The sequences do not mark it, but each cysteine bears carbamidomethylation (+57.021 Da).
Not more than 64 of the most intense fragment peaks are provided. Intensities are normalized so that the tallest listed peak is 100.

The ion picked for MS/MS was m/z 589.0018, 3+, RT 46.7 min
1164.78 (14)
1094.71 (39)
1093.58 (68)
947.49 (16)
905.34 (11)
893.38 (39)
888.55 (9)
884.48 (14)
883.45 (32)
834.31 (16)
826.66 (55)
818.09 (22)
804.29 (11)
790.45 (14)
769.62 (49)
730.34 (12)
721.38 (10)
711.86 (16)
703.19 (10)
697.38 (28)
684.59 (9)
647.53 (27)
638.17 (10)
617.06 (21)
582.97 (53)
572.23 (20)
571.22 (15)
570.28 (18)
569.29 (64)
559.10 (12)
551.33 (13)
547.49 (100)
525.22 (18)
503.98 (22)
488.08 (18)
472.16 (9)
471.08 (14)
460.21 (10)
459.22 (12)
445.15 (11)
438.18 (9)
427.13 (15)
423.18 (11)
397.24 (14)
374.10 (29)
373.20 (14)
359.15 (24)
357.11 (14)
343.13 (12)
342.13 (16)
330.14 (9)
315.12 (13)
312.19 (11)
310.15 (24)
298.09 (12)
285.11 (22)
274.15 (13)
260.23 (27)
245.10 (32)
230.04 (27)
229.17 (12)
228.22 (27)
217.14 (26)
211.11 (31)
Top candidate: INDEEAPLWKPVLIK
Conf.: high
Molecular formula: C83H133N19O23
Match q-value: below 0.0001
From protein: 5-oxoprolinase subunit C (pxpC, Q7WY77)
Residues: 82-96
Protein's organism: Bacillus subtilis
Assignments: y9++ = 547.49 | y9+ = 1093.58 | y5+ = 569.29 | y14++ = 826.66 | y13++ = 769.62 | y9+ M+1 = 1094.71 | y7+ = 883.45 | y6+ = 697.38 | y2+ = 260.23 | y11++ or b11++ = 647.53 | y5++ = 285.11 | y5+ M+1 = 570.28 | y12++ = 711.86 | y10+ = 1164.78 | y3+ = 373.20 | y7+ M+1 = 884.48 | y5-H2O+ or y14+++ = 551.33 | a3+ = 315.12

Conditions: The sample is from Bacillus subtilis subsp. subtilis NCIB 3610 = ATCC 6051 = DSM 10. Time-resolved study of metabolic remodeling during pellicle biofilm development in Bacillus subtilis, combining metabolomics, transcriptomics and proteomics. Biofilm cells were sampled at time points from 8 to 32 hours of growth; these runs are proteomic analyses of late biofilm time points. Sample conditions: strain: NCIB 3610; material: pellicle biofilm cells; time: 28 h. Proteins were proteolysed with trypsin. Fragmentation technique: HCD. MS2 resolution: low (0.5 m/z tolerance).